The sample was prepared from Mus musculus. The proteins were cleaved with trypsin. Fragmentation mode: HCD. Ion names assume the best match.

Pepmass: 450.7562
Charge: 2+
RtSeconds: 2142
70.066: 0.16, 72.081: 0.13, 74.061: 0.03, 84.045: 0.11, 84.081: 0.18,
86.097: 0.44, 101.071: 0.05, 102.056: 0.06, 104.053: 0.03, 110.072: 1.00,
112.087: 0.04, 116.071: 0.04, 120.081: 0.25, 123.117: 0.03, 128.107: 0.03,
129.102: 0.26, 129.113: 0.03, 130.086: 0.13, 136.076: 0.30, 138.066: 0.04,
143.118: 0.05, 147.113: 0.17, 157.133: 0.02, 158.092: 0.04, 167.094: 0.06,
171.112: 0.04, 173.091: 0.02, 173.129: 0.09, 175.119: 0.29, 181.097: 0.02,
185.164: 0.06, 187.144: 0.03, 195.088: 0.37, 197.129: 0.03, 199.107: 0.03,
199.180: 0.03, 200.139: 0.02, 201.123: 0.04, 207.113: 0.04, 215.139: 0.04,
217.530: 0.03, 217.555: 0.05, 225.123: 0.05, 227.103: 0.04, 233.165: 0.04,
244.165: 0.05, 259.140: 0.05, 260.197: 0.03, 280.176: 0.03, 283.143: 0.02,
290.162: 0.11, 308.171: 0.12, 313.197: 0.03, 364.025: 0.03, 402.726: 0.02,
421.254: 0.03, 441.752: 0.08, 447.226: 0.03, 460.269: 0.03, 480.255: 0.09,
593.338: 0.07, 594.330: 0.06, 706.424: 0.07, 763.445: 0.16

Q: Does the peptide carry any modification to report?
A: No, none.

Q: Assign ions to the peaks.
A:
175.119 y1
480.255 y4
593.338 y5
706.424 y6
763.445 y7
195.088 b2
308.171 b3
421.254 b4
158.092 y1-NH3
259.140 y2-NH3
290.162 b3-H2O
460.269 b5-H2O
167.094 a2
280.176 a3
441.752 p-H2O++
143.118 internal-GI-CO
171.112 internal-GI
74.061 Imm-T
86.097 Imm-L/I
110.072 Imm-H
112.087 Imm-R-NH3
120.081 Imm-F
129.113 Imm-R

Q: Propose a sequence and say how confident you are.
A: HGIIGFTR
Estimated confidence: almost certain, 99%

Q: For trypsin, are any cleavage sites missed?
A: Zero missed sites.